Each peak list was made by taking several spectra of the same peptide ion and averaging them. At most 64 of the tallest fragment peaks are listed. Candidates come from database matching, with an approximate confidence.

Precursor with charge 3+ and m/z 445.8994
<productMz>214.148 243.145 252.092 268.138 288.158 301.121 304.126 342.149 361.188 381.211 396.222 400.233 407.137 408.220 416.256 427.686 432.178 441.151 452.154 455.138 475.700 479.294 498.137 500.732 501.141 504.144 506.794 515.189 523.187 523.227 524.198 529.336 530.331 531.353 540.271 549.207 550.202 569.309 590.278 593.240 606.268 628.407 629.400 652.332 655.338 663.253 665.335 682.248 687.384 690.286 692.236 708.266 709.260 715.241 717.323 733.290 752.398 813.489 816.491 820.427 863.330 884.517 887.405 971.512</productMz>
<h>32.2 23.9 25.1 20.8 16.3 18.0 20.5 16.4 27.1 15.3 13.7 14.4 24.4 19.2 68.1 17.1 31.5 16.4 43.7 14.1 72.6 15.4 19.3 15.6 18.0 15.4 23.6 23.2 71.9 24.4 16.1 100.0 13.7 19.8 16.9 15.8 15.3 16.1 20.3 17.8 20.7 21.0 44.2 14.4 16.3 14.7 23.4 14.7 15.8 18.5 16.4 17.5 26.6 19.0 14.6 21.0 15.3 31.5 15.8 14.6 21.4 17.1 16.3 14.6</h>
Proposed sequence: AGC[Carbamidomethyl]YAANVIIQR (probable)
Mods: carbamidomethylation on C3 | Monoisotopic mass: 1334.6765 Da | Share of listed intensity explained: 27% | Backbone bonds with an ion: 5 of 11 | Order not fixed by the main ion series: A1-Y4, A6-N7, I10-R12
Peak identities:
- y3, 416.256
- y4, 529.336
- y5, 628.407
- y7, 813.489
- y8, 884.517
- b4, 452.154
- b5, 523.187
- b7, 708.266
- b5 13C, 524.198
- y4 13C, 530.331

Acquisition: The analysed material came from Zea mays. MS2 fragmentation method: CID.